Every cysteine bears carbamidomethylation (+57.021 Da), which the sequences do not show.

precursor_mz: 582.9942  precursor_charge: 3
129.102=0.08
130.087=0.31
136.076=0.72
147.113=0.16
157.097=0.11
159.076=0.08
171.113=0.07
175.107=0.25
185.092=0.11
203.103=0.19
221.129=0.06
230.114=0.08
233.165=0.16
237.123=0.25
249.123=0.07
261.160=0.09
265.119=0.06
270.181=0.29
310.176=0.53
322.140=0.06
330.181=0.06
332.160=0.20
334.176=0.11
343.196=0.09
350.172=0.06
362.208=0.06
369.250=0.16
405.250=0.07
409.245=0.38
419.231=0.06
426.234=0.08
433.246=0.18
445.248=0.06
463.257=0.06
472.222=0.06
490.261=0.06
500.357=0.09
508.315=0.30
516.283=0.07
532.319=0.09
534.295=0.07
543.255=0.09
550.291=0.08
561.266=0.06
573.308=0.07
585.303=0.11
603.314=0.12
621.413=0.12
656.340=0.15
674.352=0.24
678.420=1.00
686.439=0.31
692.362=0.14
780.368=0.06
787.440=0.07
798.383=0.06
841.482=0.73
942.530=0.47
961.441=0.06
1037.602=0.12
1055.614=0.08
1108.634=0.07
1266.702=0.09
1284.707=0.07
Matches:
1. TTFLSAALTYGIVVYK 99%
PTMs: none | Elemental formula: C84H131N17O23 | Mass error: +0.2 ppm | Intensity explained: 82% | Backbone bonds with an ion: 12 of 15 | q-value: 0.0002 | Source protein: Nucleoporin POM33 (SMACR_00774, A0A8S8ZVA8) | Taxon: Sordaria macrospora | Precursor neutral mass: 1745.961 Da
Fragment matches:
* 129.102 = y1-H2O
* 130.087 = y1-NH3
* 136.076 = imm(Y)
* 147.113 = y1
* 159.076 = int SA
* 171.113 = int GI
* 175.107 = a2
* 185.092 = b2-H2O
* 203.103 = b2
* 221.129 = int TF-CO
* 230.114 = int SAA
* 233.165 = int FL-CO
* 237.123 = int TY-CO
* 249.123 = int TF
* 261.160 = int FL
* 265.119 = int TY
* 270.181 = int GIV
* 310.176 = y2
* 322.140 = int TYG
* 332.160 = b3-H2O
* 334.176 = int YGI
* 343.196 = int LSAA
* 350.172 = b3
* 362.208 = int TFL
* 369.250 = int GIVV
* 409.245 = y3
* 419.231 = int FLSA
* 433.246 = int YGIV
* 445.248 = b4-H2O
* 463.257 = b4
* 508.315 = y4
* 550.291 = b5
* 603.314 = b6-H2O
* 674.352 = b7-H2O
* 678.420 = y6
* 692.362 = b7
* 787.440 = b8-H2O
* 841.482 = y7
* 942.530 = y8
* 1037.602 = y9-H2O
* 1055.614 = y9
* 1108.634 = y10-H2O
* 1266.702 = y12-H2O

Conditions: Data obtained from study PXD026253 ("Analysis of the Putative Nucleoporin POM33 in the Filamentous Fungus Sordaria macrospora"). The sample derives from Sordaria macrospora. Mycelium grown 3 d in liquid BMM; anti-TagRFP-T immunoprecipitation on Protein G Dynabeads; SDS-PAGE, lanes cut into 4 pieces, tryptic in-gel digestion, C18 StageTips; nanoLC C18 94 min gradient, Q Exactive HF, top10 HCD DDA; MaxQuant LFQ. Experimental condition: material: mycelium; medium: biomalt maize medium (BMM), liquid; time: 3 days growth; extract: anti-TagRFP-T pulldown, in-gel tryptic digest. The peptides result from digestion with trypsin. The spectra were recorded on Q Exactive HF. Charge deconvolution was applied to those fragments whose charge was readable.